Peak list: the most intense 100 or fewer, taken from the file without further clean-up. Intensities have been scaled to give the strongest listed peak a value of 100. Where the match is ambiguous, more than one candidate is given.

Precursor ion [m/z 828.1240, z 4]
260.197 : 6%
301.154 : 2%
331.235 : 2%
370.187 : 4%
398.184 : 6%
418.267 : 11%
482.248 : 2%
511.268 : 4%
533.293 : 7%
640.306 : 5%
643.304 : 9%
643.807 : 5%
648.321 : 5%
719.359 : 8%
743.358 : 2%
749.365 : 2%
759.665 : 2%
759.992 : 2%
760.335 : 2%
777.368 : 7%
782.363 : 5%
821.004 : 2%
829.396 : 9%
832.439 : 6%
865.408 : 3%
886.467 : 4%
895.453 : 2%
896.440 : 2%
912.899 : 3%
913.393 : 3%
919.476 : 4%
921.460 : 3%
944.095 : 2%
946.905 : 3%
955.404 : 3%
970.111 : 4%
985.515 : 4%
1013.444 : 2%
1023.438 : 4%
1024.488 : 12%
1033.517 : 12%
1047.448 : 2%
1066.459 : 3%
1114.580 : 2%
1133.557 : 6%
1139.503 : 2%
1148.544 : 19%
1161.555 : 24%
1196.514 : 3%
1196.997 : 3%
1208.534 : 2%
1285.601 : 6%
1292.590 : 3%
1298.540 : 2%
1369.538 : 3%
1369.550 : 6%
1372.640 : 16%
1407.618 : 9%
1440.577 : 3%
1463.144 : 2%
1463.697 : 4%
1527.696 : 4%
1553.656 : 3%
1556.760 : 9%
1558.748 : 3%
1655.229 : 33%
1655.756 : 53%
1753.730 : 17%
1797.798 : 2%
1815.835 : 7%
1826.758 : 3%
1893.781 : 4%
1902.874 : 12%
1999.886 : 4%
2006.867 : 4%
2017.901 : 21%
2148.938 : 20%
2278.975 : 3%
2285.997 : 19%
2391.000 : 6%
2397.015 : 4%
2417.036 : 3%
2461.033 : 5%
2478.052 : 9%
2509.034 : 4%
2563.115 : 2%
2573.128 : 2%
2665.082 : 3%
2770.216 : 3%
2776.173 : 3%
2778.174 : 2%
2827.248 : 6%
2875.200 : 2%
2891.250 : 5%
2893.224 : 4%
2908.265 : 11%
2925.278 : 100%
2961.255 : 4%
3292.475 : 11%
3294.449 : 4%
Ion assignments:
y2+ 260.197
y3+ 331.235
y4+ 418.267
y5+ 533.293
y6+ 648.321
y7+ 719.359
y8+ 832.439
y9+ 919.476
y10+ 1033.517
y11+ 1148.544
y12+ 1285.601
y12++ 643.304
y13+ 1372.640
y14++ 743.358
y15+ 1556.760
y18+ 1815.835
y19+ 1902.874
y20+ 2017.901
y21+ 2148.938
y22+ 2285.997
y28+ 2925.278
y28++ 1463.144
b4+ 482.248
b7+ 782.363
b8+ 895.453
b9+ 1024.488
b10+ 1161.555
b11+ 1292.590
b12+ 1407.618
b16+ 1753.730
b17++ 912.899
b21+++ 759.665
b22+ 2391.000
b23+ 2478.052
y20-H2O+ 1999.886
y21-NH3++ 1066.459
y23-H2O+ 2397.015
y28-NH3+ 2908.265
b19-H2O+ 2006.867
b23-NH3+ 2461.033
b24-H2O+ 2573.128
b27-NH3+ 2875.200
b28-H2O+ 2961.255
a10+ 1133.557
int(PGGW) 398.184
int(PGGWI) 511.268
int(PGGWIE) 640.306
y12++ 13C 643.807
b17++ 13C 913.393
Suggested sequence: C[Pyro-carbamidomethyl]LKPGGWIEHMDSSGDALSHDNSLADDSALK
Chance of being right: 70%
Neutral mass: 3308.467 Da

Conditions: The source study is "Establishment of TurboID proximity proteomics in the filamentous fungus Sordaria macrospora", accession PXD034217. Source species: Sordaria macrospora. Conditions of this sample: material: mycelium; medium: Sordaria Westergaard's medium with 50 nM biotin and 40 mg/L arginine; time: 4 days growth; treatment: biotin boost 10 µM, 30 min; extract: biotin affinity purification (Strep-Tactin). The enzyme used for digestion was trypsin. The measurements were made on Q Exactive HF. Peaks come from MaxQuant's processed lists, in which most multiply charged fragments are given as 1+.